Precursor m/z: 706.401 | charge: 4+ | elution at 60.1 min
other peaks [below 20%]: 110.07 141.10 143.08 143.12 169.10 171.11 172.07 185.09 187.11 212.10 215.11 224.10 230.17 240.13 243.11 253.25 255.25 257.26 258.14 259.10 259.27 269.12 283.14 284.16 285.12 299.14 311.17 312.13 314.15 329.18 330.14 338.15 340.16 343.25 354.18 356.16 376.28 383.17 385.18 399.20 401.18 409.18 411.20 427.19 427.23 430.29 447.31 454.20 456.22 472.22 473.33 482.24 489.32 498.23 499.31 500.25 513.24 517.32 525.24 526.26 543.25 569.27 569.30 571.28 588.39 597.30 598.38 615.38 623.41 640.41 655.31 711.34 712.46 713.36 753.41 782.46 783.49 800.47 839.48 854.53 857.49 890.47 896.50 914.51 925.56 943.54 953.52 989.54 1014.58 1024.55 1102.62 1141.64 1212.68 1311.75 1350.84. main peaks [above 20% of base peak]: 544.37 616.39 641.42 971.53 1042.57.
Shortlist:
1. [+229.1629]-LSSVPSGGGAVAVSAVSGGGAAAAAPPAK[+229.1629]: 99%
PTMs: a TMT 6/10/11-plex tag on the N-terminus and a TMT 6/10/11-plex tag on K29
Chemical formula: C117[13C]8H210N32[15N]2O39
Share of listed intensity explained: 77%
Backbone bonds with an ion: 20 of 28
Source protein: 60S acidic ribosomal protein P2 (KIW84_045070, A0A9D4XJT2)
Residues: 62-90
Taxon: Pisum sativum
Measured neutral mass: 2821.575 Da
What each peak is: 376.28 -> y_1, 447.31 -> y_2, 544.37 -> y_3, 641.42 -> y_4, 712.46 -> y_5, 783.49 -> y_6, 854.53 -> y_7, 925.56 -> y_8, 343.25 -> b_1, 430.29 -> b_2, 517.32 -> b_3, 616.39 -> b_4, 800.47 -> b_6, 857.49 -> b_7, 914.51 -> b_8, 971.53 -> b_9, 1042.57 -> b_10, 1141.64 -> b_11, 1212.68 -> b_12, 1311.75 -> b_13, 623.41 -> y_4-H2O, 499.31 -> b_3-H2O, 598.38 -> b_4-H2O, 782.46 -> b_6-H2O, 839.48 -> b_7-H2O, 896.50 -> b_8-H2O, 953.52 -> b_9-H2O, 1024.55 -> b_10-H2O, 489.32 -> a_3, 588.39 -> a_4, 943.54 -> a_9, 1014.58 -> a_10, 141.10 -> int. AP-CO, 143.08 -> int. AA, 143.12 -> int. AV-CO, 169.10 -> int. AP, 171.11 -> int. AV, 172.07 -> int. GGG, 185.09 -> int. PS, 187.11 -> int. SV, 240.13 -> int. AAP, 243.11 -> int. GGGA, 258.14 -> int. AVS, 259.10 -> int. SGGG, 284.16 -> int. SVP, 299.14 -> int. PSGG, 311.17 -> int. AAAP, 329.18 -> int. AVSA, 356.16 -> int. PSGGG, 427.19 -> int. PSGGGA, 230.17 -> cleaved tag
Likely also present: [+229.1629]-ALSDHHVILEGTLLK[+229.1629]PNMVTPGSDAPK[+229.1629] (5+, m/z 706.40): 473.33 -> y_2, 753.41 -> b_5, 890.47 -> b_6, 989.54 -> b_7, 1102.62 -> b_8

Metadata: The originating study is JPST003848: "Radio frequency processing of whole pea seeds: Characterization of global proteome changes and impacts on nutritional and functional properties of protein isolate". The sample under study is from Lathyrus oleraceus subsp. oleraceus. Recorded for this sample: material: seed protein isolate. Enzymatic digestion was performed using trypsin. Spectra from Q Exactive.